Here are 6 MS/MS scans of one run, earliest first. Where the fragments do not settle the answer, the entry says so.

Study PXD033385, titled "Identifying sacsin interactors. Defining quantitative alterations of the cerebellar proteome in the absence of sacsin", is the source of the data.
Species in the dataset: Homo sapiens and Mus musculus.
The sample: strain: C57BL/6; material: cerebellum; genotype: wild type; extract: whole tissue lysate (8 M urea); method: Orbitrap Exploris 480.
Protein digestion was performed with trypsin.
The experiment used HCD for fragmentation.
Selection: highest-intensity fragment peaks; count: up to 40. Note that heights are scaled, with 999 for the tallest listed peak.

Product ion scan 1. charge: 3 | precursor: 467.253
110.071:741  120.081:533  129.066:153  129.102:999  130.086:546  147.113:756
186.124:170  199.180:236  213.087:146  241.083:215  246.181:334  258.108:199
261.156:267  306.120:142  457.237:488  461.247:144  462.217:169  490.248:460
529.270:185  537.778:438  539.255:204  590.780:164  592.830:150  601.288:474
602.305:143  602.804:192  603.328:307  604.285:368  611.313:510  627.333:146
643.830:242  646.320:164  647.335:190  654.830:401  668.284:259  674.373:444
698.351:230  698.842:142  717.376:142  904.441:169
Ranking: unidentified

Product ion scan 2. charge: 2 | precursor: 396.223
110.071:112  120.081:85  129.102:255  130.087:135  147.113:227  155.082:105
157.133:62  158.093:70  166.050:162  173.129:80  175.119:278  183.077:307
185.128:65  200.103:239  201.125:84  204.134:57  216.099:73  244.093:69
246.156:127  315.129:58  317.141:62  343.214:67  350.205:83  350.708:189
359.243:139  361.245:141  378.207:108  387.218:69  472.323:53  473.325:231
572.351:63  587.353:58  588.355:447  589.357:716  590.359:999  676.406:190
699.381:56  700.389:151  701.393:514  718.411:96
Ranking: unassigned

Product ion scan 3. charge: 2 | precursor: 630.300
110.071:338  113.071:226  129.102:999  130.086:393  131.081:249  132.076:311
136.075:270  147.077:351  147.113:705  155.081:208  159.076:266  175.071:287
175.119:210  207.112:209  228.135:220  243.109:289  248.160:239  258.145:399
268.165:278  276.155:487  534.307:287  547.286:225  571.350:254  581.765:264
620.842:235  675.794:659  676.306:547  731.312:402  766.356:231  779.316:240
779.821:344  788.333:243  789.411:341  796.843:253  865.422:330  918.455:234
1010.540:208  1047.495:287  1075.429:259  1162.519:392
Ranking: unknown

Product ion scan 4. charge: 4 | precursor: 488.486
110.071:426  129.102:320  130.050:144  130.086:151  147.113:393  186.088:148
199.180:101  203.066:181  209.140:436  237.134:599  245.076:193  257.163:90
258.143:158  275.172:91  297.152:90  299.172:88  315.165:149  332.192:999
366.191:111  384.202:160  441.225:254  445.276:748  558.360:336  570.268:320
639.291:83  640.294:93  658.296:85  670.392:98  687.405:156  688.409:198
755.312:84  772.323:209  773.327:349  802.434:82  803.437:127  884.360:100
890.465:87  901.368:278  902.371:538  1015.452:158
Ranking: no peptide assigned

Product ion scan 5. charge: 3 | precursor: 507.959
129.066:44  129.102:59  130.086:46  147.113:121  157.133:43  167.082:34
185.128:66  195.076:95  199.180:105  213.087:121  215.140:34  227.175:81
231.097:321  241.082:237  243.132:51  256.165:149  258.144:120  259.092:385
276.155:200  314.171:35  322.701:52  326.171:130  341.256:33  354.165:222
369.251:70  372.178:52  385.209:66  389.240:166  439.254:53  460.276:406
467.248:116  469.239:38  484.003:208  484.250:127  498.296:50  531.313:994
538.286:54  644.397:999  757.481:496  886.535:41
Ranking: no reliable match
A peptide near this m/z would explain some peaks: EEILAALEK [z=2] - y_1 147.113, b_2 259.092, y_2 276.155, b_3 372.178, y_3 389.240, y_4 460.276, y_5 531.313, y_6 644.397, y_7 757.481

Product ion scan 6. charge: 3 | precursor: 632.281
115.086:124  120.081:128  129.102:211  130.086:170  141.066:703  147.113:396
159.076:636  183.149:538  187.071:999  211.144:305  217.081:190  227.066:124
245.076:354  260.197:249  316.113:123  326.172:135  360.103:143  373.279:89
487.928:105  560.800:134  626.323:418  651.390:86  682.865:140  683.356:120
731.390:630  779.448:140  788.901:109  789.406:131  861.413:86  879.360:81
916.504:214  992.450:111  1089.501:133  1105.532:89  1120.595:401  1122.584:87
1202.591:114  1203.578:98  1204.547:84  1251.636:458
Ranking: unidentified
A peptide near this m/z would explain some peaks: ADEDPIMGFHQMFLLK [z=3] - y_1 147.113, b_2 187.071, y_2 260.197, b_3 316.113, y_3 373.279, y_5 651.390, y_6 779.448, y_7 916.504, y_9 1120.595, y_10 1251.636